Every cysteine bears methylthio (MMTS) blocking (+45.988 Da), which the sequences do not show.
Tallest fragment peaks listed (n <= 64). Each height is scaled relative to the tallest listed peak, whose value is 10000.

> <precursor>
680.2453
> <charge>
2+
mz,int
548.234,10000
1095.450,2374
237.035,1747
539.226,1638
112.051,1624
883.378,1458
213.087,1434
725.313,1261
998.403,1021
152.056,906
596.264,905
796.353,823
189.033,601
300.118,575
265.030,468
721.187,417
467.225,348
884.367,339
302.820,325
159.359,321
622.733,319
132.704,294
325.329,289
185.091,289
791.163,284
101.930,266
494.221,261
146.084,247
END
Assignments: 185.091 [int(PD-CO)]; 213.087 [int(PD)]; 237.035 [a2]; 265.030 [b2]; 300.118 [int(PDS)]; 467.225 [y3]; 539.226 [y9-H2O²⁺]; 548.234 [y9²⁺]; 596.264 [y4]; 622.733 [y10²⁺]; 725.313 [y5]; 796.353 [y6]; 883.378 [y7]; 998.403 [y8]; 1095.450 [y9]
Interpretation: DCPDSAEEYER
Est. probability: 99%
Modifications: only the fixed ones | Monoisotopic mass: 1358.4755 Da | Precursor mass error: +0.4 ppm | Intensity explained: 80% | Backbone bonds with an ion: 8 of 10 | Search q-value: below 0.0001 | Protein: Cytoplasmic FMR1-interacting protein 1 (CYFIP1, Q7L576) | Organism: Homo sapiens | Measured neutral mass: 1358.476 Da

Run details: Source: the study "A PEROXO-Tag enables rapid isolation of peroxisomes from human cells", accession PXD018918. Sample organism: Homo sapiens. Proteins were proteolysed with trypsin. MS used: Q Exactive HF-X.